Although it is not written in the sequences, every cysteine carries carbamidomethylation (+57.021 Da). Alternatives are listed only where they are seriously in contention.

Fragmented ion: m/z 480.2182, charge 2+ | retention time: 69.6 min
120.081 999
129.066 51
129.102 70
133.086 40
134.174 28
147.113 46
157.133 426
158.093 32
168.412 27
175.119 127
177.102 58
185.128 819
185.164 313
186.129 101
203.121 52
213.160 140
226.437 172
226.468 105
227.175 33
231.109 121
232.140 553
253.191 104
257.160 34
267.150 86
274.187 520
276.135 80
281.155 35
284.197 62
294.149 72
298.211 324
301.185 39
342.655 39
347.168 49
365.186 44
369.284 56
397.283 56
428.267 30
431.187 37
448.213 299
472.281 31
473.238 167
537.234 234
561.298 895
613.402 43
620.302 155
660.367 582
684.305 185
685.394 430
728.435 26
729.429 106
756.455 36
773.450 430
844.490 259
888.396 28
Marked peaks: imm. F (120.081), y5 (537.234), y6 (684.305), y5-CH4SO (473.238), y6-CH4SO (620.302), b3 (276.135), y2 (294.149), y1-H2O (129.102), b2 (129.066), y1 (147.113), y3 (365.186), y3-CH4SO (301.185), y6++ (342.655), y8 (888.396)
Plausible peptides:
1. AGFFGDAM(ox)K | high, 99%
Modifications: oxidation on M8 | Monoisotopic mass: 958.4219 Da | Intensity explained: 22% | Cleavages seen: 7 of 8 | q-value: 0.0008 | Residues the ladder does not order: G5-D6
Probably co-isolated: IALVITDGR (2+), giving y1 (175.119), b2 (185.128), y2 (232.140), b3 (298.211), y3 (347.168), b4 (397.283), y4 (448.213), y5 (561.298), y6 (660.367), y7 (773.450), y8 (844.490)

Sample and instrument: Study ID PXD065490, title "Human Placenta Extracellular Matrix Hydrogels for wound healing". Sample origin: Homo sapiens. Conditions of this sample: material: decellularized placental extracellular matrix. Proteins were digested with trypsin. The mass spectrometer used for acquisition was Orbitrap Exploris 480.